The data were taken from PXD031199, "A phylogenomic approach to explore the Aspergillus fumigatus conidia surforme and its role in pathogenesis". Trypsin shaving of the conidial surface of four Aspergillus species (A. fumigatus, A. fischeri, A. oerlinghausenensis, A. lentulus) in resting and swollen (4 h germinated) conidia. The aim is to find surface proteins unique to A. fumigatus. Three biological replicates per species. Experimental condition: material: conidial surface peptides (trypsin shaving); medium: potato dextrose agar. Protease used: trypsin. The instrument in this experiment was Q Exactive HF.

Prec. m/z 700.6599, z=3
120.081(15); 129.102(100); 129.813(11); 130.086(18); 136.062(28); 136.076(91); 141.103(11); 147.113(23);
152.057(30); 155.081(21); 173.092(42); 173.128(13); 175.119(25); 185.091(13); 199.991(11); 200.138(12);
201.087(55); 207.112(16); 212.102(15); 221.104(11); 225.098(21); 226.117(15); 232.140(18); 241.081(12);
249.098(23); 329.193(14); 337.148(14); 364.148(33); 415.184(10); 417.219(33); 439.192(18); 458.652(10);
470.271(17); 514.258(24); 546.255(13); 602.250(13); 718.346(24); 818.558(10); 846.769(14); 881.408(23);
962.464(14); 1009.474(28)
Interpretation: AEYAPSTENKQYTAEGQGR (prob. 0.99)
Mods: none
Calculated monoisotopic mass: 2098.9556 Da
Error: +1.1 ppm
Share of listed intensity explained: 41%
Bonds covered: 9 of 18
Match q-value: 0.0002
Order not shown by the fragments: A1-E2, A4-K10, T13-A14, G16-Q17
Explained peaks: 175.119 y1 | 232.140 y2 | 417.219 y4 | 546.255 y5 | 718.346 y7 | 881.408 y8 | 1009.474 y9 | 201.087 b2 | 364.148 b3 | 173.092 a2 | 415.184 int. PSTE | 136.076 immonium Y